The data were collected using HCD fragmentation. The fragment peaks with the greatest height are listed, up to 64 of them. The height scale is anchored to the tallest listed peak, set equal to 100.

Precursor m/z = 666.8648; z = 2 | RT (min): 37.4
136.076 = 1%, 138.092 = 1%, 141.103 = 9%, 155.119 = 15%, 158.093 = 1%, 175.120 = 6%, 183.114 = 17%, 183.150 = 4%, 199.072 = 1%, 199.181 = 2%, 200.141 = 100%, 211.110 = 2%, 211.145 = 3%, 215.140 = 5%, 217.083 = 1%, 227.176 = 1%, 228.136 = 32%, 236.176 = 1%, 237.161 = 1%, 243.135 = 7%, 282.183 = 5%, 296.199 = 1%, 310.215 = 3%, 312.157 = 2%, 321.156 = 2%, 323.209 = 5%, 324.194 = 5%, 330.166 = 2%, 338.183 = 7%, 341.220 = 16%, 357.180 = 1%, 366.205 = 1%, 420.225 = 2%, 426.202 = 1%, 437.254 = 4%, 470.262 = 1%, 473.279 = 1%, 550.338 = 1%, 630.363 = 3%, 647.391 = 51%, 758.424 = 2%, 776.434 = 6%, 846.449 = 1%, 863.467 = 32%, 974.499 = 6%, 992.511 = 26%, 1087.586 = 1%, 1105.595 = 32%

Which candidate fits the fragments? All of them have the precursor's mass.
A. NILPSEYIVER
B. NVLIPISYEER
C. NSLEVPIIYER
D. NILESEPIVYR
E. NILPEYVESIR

D

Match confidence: high, 99%
Annotation:
175.120,y1 +R
338.183,y2 +Y
437.254,y3 +V
550.338,y4 +I
647.391,y5 +P
776.434,y6 +E
863.467,y7 +S
992.511,y8 +E
1105.595,y9 +L
228.136,b2 +NI
341.220,b3 +L
470.262,b4 +E
158.093,y1-NH3
321.156,y2-NH3
420.225,y3-NH3
630.363,y5-NH3
758.424,y6-H2O
974.499,y8-H2O
1087.586,y9-H2O
211.110,b2-NH3
323.209,b3-H2O
200.141,a2
183.150,internal-PI-CO
199.072,internal-ES-H2O
199.181,internal-IL-CO
211.145,internal-PI
215.140,internal-LE-CO
217.083,internal-ES
227.176,internal-IL
243.135,internal-LE
310.215,internal-PIV
312.157,internal-LES-H2O
330.166,internal-LES
473.279,internal-PIVY
136.076,immonium Y